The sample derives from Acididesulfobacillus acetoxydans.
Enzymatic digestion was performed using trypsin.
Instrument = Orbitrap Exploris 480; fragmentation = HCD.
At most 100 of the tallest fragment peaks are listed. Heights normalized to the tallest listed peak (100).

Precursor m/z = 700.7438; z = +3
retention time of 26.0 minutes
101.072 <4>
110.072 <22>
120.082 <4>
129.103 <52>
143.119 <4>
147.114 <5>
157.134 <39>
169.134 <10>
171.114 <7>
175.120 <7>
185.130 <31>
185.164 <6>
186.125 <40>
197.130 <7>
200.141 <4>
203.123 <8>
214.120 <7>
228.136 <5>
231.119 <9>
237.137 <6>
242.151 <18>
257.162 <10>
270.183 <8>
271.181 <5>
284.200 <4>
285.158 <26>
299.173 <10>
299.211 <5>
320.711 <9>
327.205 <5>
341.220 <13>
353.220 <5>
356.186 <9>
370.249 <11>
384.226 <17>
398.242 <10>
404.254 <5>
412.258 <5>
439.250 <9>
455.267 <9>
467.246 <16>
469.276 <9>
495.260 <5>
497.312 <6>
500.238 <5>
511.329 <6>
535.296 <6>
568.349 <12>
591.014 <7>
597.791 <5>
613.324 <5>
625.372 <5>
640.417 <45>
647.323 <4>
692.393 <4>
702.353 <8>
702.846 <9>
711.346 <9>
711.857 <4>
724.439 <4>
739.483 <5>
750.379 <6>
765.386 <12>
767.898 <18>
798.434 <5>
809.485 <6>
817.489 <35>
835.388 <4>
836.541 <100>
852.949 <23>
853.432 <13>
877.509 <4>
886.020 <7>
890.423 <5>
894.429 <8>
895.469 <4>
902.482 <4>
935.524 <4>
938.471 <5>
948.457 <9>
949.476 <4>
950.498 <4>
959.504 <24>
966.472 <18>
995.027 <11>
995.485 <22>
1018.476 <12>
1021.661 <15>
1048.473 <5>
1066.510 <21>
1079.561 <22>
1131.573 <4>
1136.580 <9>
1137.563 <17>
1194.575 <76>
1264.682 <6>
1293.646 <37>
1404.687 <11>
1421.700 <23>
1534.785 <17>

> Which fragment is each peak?
y(1) +R at 175.120; y(6) at 640.417; y(6)²⁺ at 320.711; y(7) +V at 739.483; y(7)²⁺ at 370.249; y(8) +P at 836.541; y(10) +GK at 1021.661; y(10)²⁺ at 511.329; y(16)²⁺ at 817.489; y(17)²⁺ +H at 886.020; y(17)³⁺ at 591.014; b(2) +VM at 231.119; b(4) +VH at 467.246; b(9) at 966.472; b(10) +I at 1079.561; b(11) +G at 1136.580; b(12) +K at 1264.682; y(2)-NH3 at 271.181; y(17)-NH3²⁺ at 877.509; b(8)-H2O at 835.388; b(9)-H2O at 948.457; a(2) at 203.123; a(4) at 439.250; int(LIG) at 284.200; int(IGK) at 299.211; int(PIAA) at 353.220; int(PDSSL) at 500.238; int(PDSSLI) at 613.324; imm H at 110.072

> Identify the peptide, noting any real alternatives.
VMVHPDSSLIGKPVPIAALR (firm, 99%)
Another precursor seems to contribute: LAGGVAVIQVGAATETEMKEK/3 at m/z 701.38, with y(1) at 147.114; b(2) at 185.130; b(3) at 242.151; b(4) at 299.173; b(5) at 398.242; y(3) at 404.254; b(6) at 469.276; y(4) at 535.296; b(7) at 568.349; y(6) at 765.386; y(7) at 894.429; y(9) at 1066.510; y(11) at 1194.575; y(12) at 1293.646; y(13) at 1421.700; y(14) at 1534.785